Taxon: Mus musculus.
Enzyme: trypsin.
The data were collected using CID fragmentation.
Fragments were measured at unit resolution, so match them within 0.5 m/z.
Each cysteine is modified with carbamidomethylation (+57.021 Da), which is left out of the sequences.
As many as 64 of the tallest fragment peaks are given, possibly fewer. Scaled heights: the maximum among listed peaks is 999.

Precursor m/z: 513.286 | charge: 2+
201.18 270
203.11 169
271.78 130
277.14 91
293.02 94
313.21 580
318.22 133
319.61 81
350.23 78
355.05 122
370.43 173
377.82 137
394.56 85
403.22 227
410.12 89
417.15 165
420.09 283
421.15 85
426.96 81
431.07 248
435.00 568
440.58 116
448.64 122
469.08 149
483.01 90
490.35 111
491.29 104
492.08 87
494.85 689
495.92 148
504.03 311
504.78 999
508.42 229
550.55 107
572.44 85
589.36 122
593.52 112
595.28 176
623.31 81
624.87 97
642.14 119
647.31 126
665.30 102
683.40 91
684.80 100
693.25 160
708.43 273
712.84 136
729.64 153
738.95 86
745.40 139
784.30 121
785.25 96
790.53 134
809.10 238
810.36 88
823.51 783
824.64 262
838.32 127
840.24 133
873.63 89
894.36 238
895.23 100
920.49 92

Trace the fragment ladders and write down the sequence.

The 2+ precursor at m/z 513.286 corresponds to a neutral mass of 1024.557 Da.

y series, C-terminal residue first, counted from water plus a proton (19.018):
y? 508.42: +489.40 = a stretch that the mass alone does not identify
y? 595.28: +86.86 = S
y? 708.43: +113.15 = L/I
y? 823.51: +115.08 = D
y? 894.36: +70.85 = A
Last y ion to MH+: 131.20 = M

b ladder, read from the N-terminal end, beginning with a proton (1.007):
b2 203.11: +202.10 = maybe A + M, or D + S, or T + T; order not shown
b3 318.22: +115.11 = D
b4 431.07: +112.85 = L/I
b6 647.31: +216.24 = maybe D + T, or E + S; order not shown
Delta (MH+ - H2O - last b): 360.24 = a stretch that the mass alone does not identify

Given the precursor mass, the b ion at 647.31 and the y ion at 508.42 break bonds that are 129.16 apart: E

Result: MADLSE{360.24}, incomplete where a mass is shown. L = Leu or Ile.

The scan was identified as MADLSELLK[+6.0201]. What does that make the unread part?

LLK[+6.0201] accounts for the 360.24 gap (calc. 360.283).
Calculated mass 1024.557 Da; observed 1024.557 Da.

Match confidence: 0.99
Ion assignments:
508.42	y4
595.28	y5
708.43	y6
823.51	y7
894.36	y8
203.11	b2
318.22	b3
431.07	b4
647.31	b6
504.03	prec-18^2
824.64	y7 M+1
895.23	y8 M+1